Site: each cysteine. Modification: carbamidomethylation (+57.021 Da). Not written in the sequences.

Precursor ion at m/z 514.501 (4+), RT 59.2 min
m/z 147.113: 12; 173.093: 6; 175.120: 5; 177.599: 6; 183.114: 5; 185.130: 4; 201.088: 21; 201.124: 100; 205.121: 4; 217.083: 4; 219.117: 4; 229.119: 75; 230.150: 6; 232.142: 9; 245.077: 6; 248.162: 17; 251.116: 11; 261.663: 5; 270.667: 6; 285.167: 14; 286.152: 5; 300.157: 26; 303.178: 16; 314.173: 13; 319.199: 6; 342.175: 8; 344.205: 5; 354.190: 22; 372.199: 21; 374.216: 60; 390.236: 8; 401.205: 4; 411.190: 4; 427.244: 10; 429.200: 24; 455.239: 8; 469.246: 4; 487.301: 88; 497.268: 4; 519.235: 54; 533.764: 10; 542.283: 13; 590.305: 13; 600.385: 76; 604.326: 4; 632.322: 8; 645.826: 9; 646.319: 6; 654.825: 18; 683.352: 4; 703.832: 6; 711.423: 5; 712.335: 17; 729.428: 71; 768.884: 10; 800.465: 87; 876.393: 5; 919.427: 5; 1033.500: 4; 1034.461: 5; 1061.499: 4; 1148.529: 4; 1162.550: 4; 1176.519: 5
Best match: RQSM[Oxidation]LDEIERDFEAATK
ID confidence: secure
Modified residues: oxidation on M4
Elemental formula: C85H139N25O32S
Calculated monoisotopic mass: 2053.9739 Da
Matched intensity: 28%
Cleavages seen: 12 of 16
Measured neutral mass: 2053.975 Da
Residues whose order the peaks leave open: R1-Q2, R10-E13
Assignments:
519.24: b4
354.19: b3-H2O
372.20: b3
654.83: y11++
712.34: y12++
248.16: y2
285.17: b2
590.31: y10++
147.11: y1
251.12: b4-H2O++
768.88: y13++
533.76: y9++
645.83: y11-H2O++
390.24: y4
455.24: b4-CH4SO
632.32: b5
319.20: y3
703.83: y12-NH3++
177.60: b3-H2O++
230.15: y2-H2O
646.32: y11-NH3++
344.21: a3
876.39: b7
604.33: a5
683.35: b6-CH4SO
469.25: y8++
Likely also present: DLAELIAAGR, 2+, precursor 514.79. Ions: y1 175.12, b2 229.12, y2 232.14, b3 300.16, y3 303.18, y4 374.22, b4 429.20, y5 487.30, b5 542.28, y6 600.39, y7 729.43, y8 800.47

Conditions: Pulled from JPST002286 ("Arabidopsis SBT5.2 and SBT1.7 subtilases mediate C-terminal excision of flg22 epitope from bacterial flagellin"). Digestion of the proteins employed trypsin. Spectra were acquired by HCD fragmentation; the instrument was Q Exactive.